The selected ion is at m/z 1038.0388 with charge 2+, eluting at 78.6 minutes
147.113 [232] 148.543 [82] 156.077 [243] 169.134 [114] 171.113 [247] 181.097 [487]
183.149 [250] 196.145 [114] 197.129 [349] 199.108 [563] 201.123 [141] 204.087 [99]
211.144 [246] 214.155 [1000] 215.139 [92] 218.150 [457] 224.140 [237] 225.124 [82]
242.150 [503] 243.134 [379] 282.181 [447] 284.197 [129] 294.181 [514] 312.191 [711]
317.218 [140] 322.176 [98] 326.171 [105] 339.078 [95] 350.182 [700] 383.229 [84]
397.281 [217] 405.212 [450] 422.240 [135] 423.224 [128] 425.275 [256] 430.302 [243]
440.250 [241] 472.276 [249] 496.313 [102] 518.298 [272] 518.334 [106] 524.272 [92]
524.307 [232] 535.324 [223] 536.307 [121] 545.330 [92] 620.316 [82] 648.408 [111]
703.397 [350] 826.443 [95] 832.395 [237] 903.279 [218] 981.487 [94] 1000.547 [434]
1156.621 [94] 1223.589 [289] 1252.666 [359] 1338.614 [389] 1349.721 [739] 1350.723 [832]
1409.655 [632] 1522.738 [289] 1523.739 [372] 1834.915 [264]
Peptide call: QLPTIIADNAGYDSADLVAK, probability 0.99
Mods: none | Monoisotopic mass: 2074.0582 Da | Precursor mass error: +2.3 ppm | Share of listed intensity explained: 46% | Backbone bonds with an ion: 13 of 19 | Order taken from the database: Q1-L2, P3-T4, N9-G11, Y12-D13, S14-A15
Matched peaks: y1 = 147.113 | y2-NH3 = 201.123 | a2 = 214.155 | y2 = 218.150 | b2-H2O = 224.140 | b2-NH3 = 225.124 | b2 = 242.150 | internal-LVA = 284.197 | internal-LPT-H2O = 294.181 | internal-LPT = 312.191 | y3 = 317.218 | b3-NH3 = 322.176 | b4-H2O = 422.240 | b4-NH3 = 423.224 | internal-LPTI = 425.275 | y4 = 430.302 | b4 = 440.250 | internal-PTIIA = 496.313 | b5-H2O = 535.324 | b5-NH3 = 536.307 | y5 = 545.330 | b6-H2O = 648.408 | y7 = 703.397 | y9 = 981.487 | y12 = 1223.589 | y13 = 1338.614 | y14 = 1409.655 | y15 = 1522.738 | y15 isotope = 1523.739

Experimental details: Peptides were generated by digestion with trypsin. MS/MS acquired on Q Exactive.